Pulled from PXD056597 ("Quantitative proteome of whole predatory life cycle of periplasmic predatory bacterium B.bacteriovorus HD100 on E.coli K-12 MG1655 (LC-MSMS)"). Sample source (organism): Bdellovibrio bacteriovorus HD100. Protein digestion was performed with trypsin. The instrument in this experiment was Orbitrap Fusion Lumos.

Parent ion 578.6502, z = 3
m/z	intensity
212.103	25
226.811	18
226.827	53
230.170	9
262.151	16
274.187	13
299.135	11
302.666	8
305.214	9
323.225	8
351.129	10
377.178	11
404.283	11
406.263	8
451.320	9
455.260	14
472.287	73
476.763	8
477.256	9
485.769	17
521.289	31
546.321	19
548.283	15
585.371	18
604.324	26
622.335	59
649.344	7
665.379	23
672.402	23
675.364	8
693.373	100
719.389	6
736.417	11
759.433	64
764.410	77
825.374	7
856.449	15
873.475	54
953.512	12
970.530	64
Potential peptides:
- [TMTpro]-TDTAAPNSSLPTVR (near certain)
Mods: a TMTpro tag on the N-terminus
Elemental formula: C67[13C]7H125N19[15N]2O26
Calculated mass: 1732.9280 Da
Error: +0.4 ppm
Backbone bonds with an ion: 11 of 13
From protein: Thiamine ABC transporter (thiB, Q6MQ87)
Position in protein: 23-36
Labelled peaks: 212.103 is internal PN, 274.187 is y2, 299.135 is internal PNS, 305.214 is whole tag, 406.263 is b1, 455.260 is y4-NH3, 472.287 is y4, 476.763 is y9-H2O++, 477.256 is y9-NH3++, 485.769 is y9++, 521.289 is b2, 585.371 is y5, 604.324 is b3-H2O, 622.335 is b3, 665.379 is a4, 672.402 is y6, 675.364 is b4-H2O, 693.373 is b4, 736.417 is a5, 759.433 is y7, 764.410 is b5, 856.449 is y8-NH3, 873.475 is y8, 953.512 is y9-NH3, 970.530 is y9